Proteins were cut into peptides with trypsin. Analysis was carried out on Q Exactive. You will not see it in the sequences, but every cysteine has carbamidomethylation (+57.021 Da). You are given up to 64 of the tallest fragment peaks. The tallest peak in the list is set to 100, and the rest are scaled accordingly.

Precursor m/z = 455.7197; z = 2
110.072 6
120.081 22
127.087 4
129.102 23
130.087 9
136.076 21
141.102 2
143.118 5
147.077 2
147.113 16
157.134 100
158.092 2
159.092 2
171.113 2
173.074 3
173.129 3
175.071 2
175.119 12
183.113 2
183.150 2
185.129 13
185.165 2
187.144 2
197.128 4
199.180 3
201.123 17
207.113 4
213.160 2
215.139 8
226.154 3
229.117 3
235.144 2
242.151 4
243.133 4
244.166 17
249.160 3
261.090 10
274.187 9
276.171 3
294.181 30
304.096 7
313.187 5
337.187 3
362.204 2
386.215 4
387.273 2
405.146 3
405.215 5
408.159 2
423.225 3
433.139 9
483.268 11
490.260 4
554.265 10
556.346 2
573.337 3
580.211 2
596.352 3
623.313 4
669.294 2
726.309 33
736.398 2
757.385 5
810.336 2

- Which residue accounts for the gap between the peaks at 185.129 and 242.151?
  The distance between the peaks is 57.022, which fits the residue mass of glycine (G), 57.021.

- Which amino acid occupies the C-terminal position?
  K, that is, lysine.

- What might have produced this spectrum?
  AIGDMEFK 0.99

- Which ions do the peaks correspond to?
  y1+ 147.11
y2+ 294.18
y3+ 423.23
y4+ 554.27
y5+ 669.29
y6+ 726.31
b2+ 185.13
b3+ 242.15
y1-H2O+ 129.10
y1-NH3+ 130.09
y2-H2O+ 276.17
y3-H2O+ 405.22
a2+ 157.13
internal-IG-CO 143.12
internal-IG 171.11
internal-ME 261.09
internal-GDM 304.10
internal-MEF 408.16
internal-GDME 433.14
F immonium 120.08

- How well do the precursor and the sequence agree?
  The theoretical value, m/z 455.7206, yields a relative error of -1.9 ppm.

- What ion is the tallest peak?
  m/z 157.134 is due to a2+, that is, the first 2 residues (AI), charge 1+, minus CO.

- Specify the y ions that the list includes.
  y1, y2, y3, y4, y5 and y6.